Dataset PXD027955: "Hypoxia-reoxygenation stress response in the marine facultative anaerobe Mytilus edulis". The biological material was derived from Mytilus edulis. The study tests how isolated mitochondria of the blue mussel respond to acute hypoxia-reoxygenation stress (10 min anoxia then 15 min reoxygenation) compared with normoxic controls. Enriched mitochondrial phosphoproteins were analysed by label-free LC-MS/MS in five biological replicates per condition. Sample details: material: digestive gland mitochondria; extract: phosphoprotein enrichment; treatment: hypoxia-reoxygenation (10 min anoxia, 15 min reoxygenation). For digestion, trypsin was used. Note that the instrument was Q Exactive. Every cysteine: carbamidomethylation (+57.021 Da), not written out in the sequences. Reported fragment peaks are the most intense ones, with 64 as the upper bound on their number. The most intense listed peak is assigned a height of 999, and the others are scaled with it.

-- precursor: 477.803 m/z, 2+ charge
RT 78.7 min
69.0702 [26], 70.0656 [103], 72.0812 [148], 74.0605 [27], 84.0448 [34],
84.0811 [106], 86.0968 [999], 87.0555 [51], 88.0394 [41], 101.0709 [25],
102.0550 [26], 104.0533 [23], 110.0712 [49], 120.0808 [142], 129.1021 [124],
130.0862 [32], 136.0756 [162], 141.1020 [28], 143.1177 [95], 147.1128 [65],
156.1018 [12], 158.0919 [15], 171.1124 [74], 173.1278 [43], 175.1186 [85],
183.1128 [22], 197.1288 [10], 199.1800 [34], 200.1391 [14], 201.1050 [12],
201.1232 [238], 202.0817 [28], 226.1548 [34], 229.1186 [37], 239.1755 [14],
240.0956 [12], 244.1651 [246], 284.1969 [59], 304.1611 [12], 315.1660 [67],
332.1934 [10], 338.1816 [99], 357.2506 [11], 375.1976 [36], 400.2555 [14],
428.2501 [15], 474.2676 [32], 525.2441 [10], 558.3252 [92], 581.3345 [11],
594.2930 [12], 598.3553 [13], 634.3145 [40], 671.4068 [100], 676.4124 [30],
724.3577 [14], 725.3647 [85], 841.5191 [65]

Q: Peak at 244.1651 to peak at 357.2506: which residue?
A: Gap: 113.0855 | Match: leucine or isoleucine (L/I) | Residue mass: 113.0841

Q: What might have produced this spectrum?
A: LGLLSNIPK, confident, 99%

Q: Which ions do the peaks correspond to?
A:
- immonium P, 70.0656
- immonium K-NH3, 84.0811
- immonium L/I, 86.0968
- immonium N, 87.0555
- y1-H2O, 129.1021
- y1-NH3, 130.0862
- a2, 143.1177
- y1, 147.1128
- b2, 171.1124
- internal LS-CO, 173.1278
- internal LS-H2O, 183.1128
- internal LS, 201.1232
- internal SN, 202.0817
- y2-H2O, 226.1548
- y2, 244.1651
- b3, 284.1969
- internal LSN, 315.1660
- y3, 357.2506
- internal LLSN, 428.2501
- y5, 558.3252
- b6-NH3, 581.3345
- b6, 598.3553
- y6, 671.4068
- y8, 841.5191

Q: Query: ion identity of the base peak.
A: What appears at m/z 86.0968 is immonium L/I, namely the immonium ion of leucine or isoleucine.

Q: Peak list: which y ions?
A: y1, y2, y3, y5, y6 and y8.